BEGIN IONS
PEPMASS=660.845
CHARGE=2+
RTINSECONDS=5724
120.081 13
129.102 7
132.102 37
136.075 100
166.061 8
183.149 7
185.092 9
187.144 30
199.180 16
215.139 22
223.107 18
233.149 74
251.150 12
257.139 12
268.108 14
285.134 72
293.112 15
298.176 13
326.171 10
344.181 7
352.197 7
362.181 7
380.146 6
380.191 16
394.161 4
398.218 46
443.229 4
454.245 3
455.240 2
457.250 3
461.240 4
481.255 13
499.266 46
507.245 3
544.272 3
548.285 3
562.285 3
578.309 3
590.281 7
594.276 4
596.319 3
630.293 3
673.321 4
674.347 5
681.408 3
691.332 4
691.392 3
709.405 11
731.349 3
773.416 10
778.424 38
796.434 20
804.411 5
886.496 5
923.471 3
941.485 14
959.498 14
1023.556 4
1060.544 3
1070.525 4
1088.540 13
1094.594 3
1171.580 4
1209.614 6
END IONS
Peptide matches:
1. FHLTPLSYETL (confidence 99%)
Modified residues: none
Chemical formula: C63H93N13O18
Monoisotopic mass: 1319.6762 Da
Backbone bonds with an ion: 9 of 10
Measured neutral mass: 1319.675 Da
Interpreted peaks:
  120.081 F immonium
  132.102 y1
  136.075 Y immonium
  215.139 y2-H2O
  233.149 y2
  251.150 int. HL
  257.139 a2
  285.134 b2
  293.112 int. YE
  298.176 int. PLS
  344.181 y3-H2O
  352.197 int. HLT
  380.146 int. SYE
  394.161 int. YET
  398.218 b3
  461.240 int. PLSY
  481.255 b4-H2O
  499.266 b4
  507.245 y4-H2O
  578.309 b5-H2O
  590.281 int. PLSYE
  594.276 y5-H2O
  596.319 b5
  681.408 a6
  691.332 int. PLSYET
  691.392 b6-H2O
  709.405 b6
  778.424 b7-H2O
  796.434 b7
  804.411 y7-H2O
  923.471 y8
  941.485 b8-H2O
  959.498 b8
  1060.544 a9
  1070.525 b9-H2O
  1088.540 b9
  1171.580 b10-H2O

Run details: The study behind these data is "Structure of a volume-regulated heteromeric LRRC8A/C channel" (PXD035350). The study's record names Homo sapiens and Mus musculus. Enzyme used for proteolysis: trypsin. Measurements were performed with Orbitrap Exploris 480 as the instrument.